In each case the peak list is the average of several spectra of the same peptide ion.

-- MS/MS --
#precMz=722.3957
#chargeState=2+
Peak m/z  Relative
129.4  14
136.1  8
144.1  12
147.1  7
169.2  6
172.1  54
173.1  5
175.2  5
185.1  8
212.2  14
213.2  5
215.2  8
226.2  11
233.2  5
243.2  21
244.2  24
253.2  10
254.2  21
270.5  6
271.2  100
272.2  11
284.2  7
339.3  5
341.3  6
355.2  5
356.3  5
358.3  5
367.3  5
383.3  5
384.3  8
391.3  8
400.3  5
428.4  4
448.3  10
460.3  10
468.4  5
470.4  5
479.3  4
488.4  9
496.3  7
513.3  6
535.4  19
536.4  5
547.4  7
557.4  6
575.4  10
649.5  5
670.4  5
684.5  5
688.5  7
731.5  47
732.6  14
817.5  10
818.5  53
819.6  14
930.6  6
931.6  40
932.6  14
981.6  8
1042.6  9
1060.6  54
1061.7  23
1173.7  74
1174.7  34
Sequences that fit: {"NGVIELSPVSGFPK": "99%"}
Modified residues: none
Molecular formula: C66H106N16O20
Calculated mass: 1442.7769 Da
Intensity explained: 75%
Bonds covered: 11 of 13
Fragment assignments: 144.1: a2+, 147.1: y1+, 172.1: b2+, 226.2: y2-H2O+, 243.2: a3+, 244.2: y2+, 253.2: b3-H2O+, 254.2: b3-NH3+, 271.2: b3+, 356.3: a4+, 367.3: b4-NH3+, 384.3: b4+, 391.3: y3+, 448.3: y4+, 496.3: b5-NH3+, 513.3: b5+, 535.4: y5+, 536.4: y5+ M+1, 731.5: y7+, 732.6: y7+ M+1, 818.5: y8+, 819.6: y8+ M+1, 931.6: y9+, 932.6: y9+ M+1, 1042.6: y10-H2O+, 1060.6: y10+, 1061.7: y10+ M+1, 1173.7: y11+, 1174.7: y11+ M+1

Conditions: The sample was sourced from Zea mays. Fragmentation technique: HCD. Fragments were measured at unit resolution, so match them within 0.5 m/z.